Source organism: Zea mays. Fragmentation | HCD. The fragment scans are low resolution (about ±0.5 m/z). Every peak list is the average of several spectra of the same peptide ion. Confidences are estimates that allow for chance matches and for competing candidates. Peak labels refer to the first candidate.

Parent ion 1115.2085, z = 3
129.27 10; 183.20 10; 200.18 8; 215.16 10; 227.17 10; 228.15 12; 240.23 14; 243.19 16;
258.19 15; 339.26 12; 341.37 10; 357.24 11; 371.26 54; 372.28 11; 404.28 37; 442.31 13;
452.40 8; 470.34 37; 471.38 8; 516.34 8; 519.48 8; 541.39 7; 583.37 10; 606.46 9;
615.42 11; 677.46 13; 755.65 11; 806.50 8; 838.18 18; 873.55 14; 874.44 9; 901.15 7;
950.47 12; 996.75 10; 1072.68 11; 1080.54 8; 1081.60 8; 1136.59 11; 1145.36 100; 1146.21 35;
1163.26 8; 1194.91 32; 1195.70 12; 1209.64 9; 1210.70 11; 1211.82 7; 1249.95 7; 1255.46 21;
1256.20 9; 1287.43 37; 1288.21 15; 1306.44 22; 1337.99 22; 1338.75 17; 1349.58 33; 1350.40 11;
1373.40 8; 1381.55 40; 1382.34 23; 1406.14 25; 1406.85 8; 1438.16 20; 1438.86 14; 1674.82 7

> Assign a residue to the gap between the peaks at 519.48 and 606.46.
A residue mass of 87.03, that of serine (S), matches the observed gap of 86.98.

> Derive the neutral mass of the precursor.
Taking the proton mass 1.00728 off the m/z and then multiplying by 3 gives 3342.604 Da.

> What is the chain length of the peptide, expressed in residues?
The peptide has 32 residues.

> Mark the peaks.
404.28 = y4, 519.48 = y5 +D, 606.46 = y6 +S, 677.46 = y7 +A, 339.26 = y7^2, 806.50 = y8 +E, 1209.64 = y12, 1674.82 = y16, 838.18 = y16^2, 996.75 = y19^2 +FAV, 1145.36 = y22^2 +PAE, 1194.91 = y23^2 +V, 1287.43 = y25^2 +GQ, 1337.99 = y26^2 +T, 1381.55 = y27^2 +S, 1438.16 = y28^2 +L, 243.19 = b2 +LE, 371.26 = b3 +Q, 470.34 = b4 +V, 583.37 = b5 +L, 258.19 = y2-18, 452.40 = b4-18, 215.16 = a2, 442.31 = a4, 372.28 = b3 M+1, 471.38 = b4 M+1

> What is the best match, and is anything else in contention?
LEQVLSTGQVPAEFAVPRPDANM[Oxidation]AEASDGAEK, probability 99%

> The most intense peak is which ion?
Peak at m/z 1145.36, assigned y22^2: the last 22 residues (PAEFAVPRPDANMAEASDGAEK), charge 2+.